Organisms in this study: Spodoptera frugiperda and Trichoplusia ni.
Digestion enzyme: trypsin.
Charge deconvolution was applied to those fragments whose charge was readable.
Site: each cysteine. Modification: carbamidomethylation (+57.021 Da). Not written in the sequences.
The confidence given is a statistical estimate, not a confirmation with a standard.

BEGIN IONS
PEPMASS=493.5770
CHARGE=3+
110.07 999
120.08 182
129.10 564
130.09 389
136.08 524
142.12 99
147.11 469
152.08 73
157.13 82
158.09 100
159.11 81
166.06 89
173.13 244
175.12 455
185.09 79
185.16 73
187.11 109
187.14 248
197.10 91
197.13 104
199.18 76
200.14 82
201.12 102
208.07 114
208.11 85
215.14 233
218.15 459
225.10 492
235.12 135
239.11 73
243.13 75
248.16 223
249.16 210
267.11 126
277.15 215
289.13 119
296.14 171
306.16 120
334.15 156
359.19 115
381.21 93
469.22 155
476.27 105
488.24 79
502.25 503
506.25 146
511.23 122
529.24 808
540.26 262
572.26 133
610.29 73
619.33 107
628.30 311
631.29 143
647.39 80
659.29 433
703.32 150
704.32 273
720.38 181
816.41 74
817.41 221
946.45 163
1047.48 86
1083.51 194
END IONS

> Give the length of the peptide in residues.
Peptide length = 12 residues.

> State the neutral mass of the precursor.
1477.709 Da, where the mass equals 3 times (m/z − 1.00728).

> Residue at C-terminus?
Lysine, K.

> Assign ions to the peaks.
y1-18 129.10
y1-17 130.09
y1 147.11
y2 248.16
y3-18 359.19
y4-18 488.24
y4 506.25
b4-18 511.23
b4 529.24
b5-18 610.29
y5 619.33
b5 628.30
y6 720.38

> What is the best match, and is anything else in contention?
ERQDVMTLEETK (confident, 99%)

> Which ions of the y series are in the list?
y1, y2, y4, y5 and y6.

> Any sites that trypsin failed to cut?
The count is 1, after R2.

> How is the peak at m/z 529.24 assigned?
m/z 529.24, ion b4, the first 4 residues (ERQD), charge 1+.

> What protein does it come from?
G protein pathway suppressor 2 (LOC118282266, A0A9R0F1F7, Spodoptera frugiperda), residues 55 to 66 (shared; other genes: 2).